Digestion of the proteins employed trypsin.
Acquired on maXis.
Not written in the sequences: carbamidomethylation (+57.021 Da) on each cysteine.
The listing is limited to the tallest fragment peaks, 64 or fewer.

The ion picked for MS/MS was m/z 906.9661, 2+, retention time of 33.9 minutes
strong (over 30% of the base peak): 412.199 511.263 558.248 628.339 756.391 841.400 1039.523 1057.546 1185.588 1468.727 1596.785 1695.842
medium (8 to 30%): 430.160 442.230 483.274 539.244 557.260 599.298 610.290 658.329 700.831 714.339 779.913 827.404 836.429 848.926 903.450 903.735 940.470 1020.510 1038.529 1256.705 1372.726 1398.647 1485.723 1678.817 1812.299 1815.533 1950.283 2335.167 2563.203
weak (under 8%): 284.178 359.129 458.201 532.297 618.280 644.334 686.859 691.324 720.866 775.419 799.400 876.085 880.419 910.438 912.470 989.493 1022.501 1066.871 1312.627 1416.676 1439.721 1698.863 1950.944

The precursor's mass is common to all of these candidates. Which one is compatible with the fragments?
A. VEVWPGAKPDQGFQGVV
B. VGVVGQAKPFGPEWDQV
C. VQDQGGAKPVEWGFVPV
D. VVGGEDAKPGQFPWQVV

VVGGEDAKPGQFPWQVV, listed as D.

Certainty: 99%
Peak identities: 412.199 internal-PWQ; 442.230 b5; 539.244 b6-H2O; 557.260 b6; 610.290 b7-H2O; 628.339 y5; 756.391 b8; 775.419 y6; 799.400 y15-NH3 2+; 836.429 b9-NH3; 848.926 y16-NH3 2+; 1020.510 b11-H2O; 1038.529 b11; 1057.546 y9; 1185.588 b12; 1468.727 b14; 1596.785 b15; 1678.817 b16-NH3; 1695.842 b16